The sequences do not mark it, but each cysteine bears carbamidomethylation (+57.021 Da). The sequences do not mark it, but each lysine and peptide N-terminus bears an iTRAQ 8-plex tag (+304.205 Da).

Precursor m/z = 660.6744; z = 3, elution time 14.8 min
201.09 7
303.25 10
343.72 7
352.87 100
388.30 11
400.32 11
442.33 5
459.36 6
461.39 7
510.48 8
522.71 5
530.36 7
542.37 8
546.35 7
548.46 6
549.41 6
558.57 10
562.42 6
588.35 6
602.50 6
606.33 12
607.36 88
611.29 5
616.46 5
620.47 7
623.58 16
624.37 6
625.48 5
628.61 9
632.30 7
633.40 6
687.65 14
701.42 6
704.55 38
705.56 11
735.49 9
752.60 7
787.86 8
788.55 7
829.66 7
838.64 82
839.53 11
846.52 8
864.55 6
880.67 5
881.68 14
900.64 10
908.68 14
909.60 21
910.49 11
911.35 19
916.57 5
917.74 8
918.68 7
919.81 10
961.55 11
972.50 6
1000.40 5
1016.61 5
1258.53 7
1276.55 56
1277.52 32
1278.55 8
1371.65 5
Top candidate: TAEEED(-18.01)EADPKR (0.70) / TAEEE(-18.01)DEADPKR (0.10) / TAEEEDEAD(-18.01)PKR (0.05) / none of these (0.15)
The doubt is over which residue is modified.
Peak annotations under the best match:
* 607.36 = y2
* 704.55 = y3
* 352.87 = y3²⁺
* 510.48 = y6²⁺
* 623.58 = y8²⁺
* 752.60 = y10²⁺
* 787.86 = y11²⁺
* 606.33 = b3
* 735.49 = b4
* 864.55 = b5
* 961.55 = b6
* 1276.55 = b9
* 459.36 = b2-H2O
* 588.35 = b3-H2O
* 846.52 = b5-H2O
* 1258.53 = b9-H2O
* 687.65 = b10²⁺ or y9²⁺
* 705.56 = y3 iso1
* 1277.52 = b9 iso1

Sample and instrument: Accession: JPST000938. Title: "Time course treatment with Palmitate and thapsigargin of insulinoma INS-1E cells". The material is from Rattus rattus. Sample conditions: material: INS-1E insulinoma cells; strain: INS-1E. The peptides come from proteins digested with trypsin. MS/MS on LTQ Orbitrap Velos, fragmentation by CID. Fragments were measured at unit resolution, so match them within 0.5 m/z.